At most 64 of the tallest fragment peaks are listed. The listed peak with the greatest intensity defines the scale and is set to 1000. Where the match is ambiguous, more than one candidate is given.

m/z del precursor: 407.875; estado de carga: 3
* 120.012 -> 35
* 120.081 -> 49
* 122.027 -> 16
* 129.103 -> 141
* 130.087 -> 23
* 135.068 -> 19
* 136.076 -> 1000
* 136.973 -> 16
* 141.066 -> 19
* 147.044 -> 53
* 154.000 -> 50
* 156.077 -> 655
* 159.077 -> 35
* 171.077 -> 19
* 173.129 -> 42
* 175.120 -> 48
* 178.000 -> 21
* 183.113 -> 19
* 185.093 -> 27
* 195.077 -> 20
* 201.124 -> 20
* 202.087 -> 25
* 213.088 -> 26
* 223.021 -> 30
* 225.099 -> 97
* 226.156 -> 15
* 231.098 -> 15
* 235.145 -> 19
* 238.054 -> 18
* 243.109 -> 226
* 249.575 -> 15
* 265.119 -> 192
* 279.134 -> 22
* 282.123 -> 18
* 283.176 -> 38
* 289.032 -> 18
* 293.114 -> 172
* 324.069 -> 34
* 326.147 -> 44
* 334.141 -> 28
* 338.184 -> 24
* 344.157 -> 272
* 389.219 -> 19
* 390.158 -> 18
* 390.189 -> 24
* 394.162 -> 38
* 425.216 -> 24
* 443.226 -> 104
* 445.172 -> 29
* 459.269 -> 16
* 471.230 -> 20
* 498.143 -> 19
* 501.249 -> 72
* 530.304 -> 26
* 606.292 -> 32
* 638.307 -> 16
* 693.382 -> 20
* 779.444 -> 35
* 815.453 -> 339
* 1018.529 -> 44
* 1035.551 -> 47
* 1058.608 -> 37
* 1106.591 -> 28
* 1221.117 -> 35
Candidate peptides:
* DAQRLHYYR (confident, 99%)
Chemical formula: C54H80N18O15
Theoretical neutral mass: 1220.6051 Da
Backbone bonds with an ion: 7 of 8
Residues the ladder does not order: Q3-R4
Matched peaks:
* 136.076 = immonium Y
* 501.249 = y3
* 175.120 = y1
* 1035.551 = y7
* 1018.529 = y7-NH3
* 159.077 = a2
* 1106.591 = y8
* 338.184 = y2
* 471.230 = b4
* 638.307 = y4

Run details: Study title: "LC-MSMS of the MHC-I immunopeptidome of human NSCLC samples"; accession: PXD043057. In terms of species, the sample is from Homo sapiens. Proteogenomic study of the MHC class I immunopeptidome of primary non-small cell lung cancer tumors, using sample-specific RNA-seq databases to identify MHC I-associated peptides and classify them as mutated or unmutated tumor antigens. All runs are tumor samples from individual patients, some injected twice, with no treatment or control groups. Sample details: material: lung tumor tissue; clinical group: non-small cell lung carcinoma; extract: MHC class I immunoprecipitation (W6/32), eluted peptides. Keep in mind that nobody digested this sample with a protease before measuring it. The measurements were made on orbitrap.